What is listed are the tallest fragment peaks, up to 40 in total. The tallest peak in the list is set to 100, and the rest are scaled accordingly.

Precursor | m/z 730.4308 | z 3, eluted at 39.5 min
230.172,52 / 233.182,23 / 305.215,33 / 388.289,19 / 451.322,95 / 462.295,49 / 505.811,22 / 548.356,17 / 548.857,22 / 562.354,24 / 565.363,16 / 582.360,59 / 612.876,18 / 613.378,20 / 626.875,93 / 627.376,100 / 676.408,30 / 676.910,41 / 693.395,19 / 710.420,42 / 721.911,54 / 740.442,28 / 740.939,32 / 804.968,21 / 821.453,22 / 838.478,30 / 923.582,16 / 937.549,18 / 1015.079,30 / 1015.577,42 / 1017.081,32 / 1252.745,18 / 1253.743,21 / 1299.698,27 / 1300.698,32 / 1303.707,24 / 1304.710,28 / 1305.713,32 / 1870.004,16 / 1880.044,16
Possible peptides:
- [TMTpro]-K[TMTpro]ADSLEVQQMK[TMTpro]	firm, 99%
Mass error: -0.1 ppm
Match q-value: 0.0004
Protein match: Merlin (NF2, P35240)
Position in protein: 312-322
Observed mass: 2188.271 Da
Residues whose order the peaks leave open: K1-D3
Annotation:
| m/z | ion |
|---|---|
| 627.376 | b6^2 iso1 |
| 451.322 | y1 |
| 626.875 | b6^2 |
| 582.360 | y2 |
| 462.295 | b3^2 |
| 710.420 | y3 |
| 676.910 | b7^2 iso1 |
| 305.215 | cleaved tag |
| 740.939 | b8^2 iso1 |
| 676.408 | b7^2 |
| 838.478 | y4 |
| 740.442 | b8^2 |
| 562.354 | b5^2 |
| 505.811 | b4^2 |
| 821.453 | y4-NH3 |
| 1253.743 | b6 iso1 |
| 693.395 | y3-NH3 |
| 937.549 | y5 |
| 1252.745 | b6 |
| 923.582 | b3 |

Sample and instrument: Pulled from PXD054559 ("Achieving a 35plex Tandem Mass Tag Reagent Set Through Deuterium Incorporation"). Species sampled: Homo sapiens. Conditions of this sample: material: cells. Enzyme used for proteolysis: trypsin. Precursors were fragmented using HCD.